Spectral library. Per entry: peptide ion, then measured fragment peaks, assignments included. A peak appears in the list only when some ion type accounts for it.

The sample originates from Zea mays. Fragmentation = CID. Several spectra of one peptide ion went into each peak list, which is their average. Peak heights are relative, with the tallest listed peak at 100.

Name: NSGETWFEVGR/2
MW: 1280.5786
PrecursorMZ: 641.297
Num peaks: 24
259.096 5 b3
288.117 7 internal GET
331.203 17 y3
371.114 11 b4-17
388.138 12 b4
460.245 41 y4
471.182 10 b5-18
472.162 12 b5-17
489.188 8 b5
531.750 4 y9-18^2
540.751 5 y9^2
575.257 5 y10-18^2
607.308 97 y5
632.277 15 p-18^2
632.780 16 p-17^2
647.269 7 a6
675.268 4 b6
793.389 88 y6
876.426 7 y7-18
894.434 100 y7
1023.476 17 y8
1062.475 9 y9-18
1080.495 66 y9
1167.533 6 y10
Probability: 99%